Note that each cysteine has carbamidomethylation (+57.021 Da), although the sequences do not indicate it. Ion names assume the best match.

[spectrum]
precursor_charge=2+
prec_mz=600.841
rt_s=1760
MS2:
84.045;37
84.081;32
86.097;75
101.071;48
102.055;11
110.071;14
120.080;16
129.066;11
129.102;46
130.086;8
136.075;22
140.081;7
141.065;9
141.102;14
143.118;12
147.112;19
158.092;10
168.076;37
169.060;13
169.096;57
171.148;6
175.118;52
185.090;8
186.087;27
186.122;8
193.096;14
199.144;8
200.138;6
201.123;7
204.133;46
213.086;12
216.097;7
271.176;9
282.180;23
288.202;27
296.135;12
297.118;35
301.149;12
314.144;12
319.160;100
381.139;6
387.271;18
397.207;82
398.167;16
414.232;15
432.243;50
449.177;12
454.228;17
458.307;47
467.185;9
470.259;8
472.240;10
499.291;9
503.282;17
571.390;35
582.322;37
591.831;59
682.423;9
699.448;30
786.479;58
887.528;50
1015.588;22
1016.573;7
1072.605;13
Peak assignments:
* 86.097 = imm(L/I)
* 591.831 = prec-18(2+)
* 786.479 = y7
* 175.118 = y1
* 887.528 = y8
* 101.071 = a1
* 458.307 = y4
* 168.076 = b2-18
* 84.045 = imm(Q-17)
* 571.390 = y5
* 297.118 = b3-17
* 699.448 = y6
* 186.087 = b2
* 288.202 = y2
* 1015.588 = y9
* 387.271 = y3
* 398.167 = b4-17
* 169.060 = b2-17
* 1072.605 = y10
* 296.135 = b3-18
* 314.144 = b3
* 158.092 = a2
* 499.291 = y9-18(2+)
* 682.423 = y6-17
* 271.176 = y2-17
* 216.097 = SQ internal
Top hit: QGQTSQIAVLR
Probability correct: 0.99
Other possibilities: none
Chemical formula: C50H89N17O17
Bonds covered: 10 of 10
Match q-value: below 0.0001
Protein: Hexose transporter 1 (PTTT1_LOCUS12025, A0A8J9X0L5)
Residues: 226-236
Species: Phaeodactylum tricornutum
Precursor neutral mass: 1199.667 Da
Stretches of unproven order: none

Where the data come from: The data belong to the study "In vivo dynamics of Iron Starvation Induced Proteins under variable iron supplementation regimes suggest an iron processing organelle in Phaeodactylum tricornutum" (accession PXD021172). The biological material was derived from Phaeodactylum tricornutum. Sample conditions: material: cells. Digestion protease: trypsin. Measurements were performed with Q Exactive Plus as the instrument.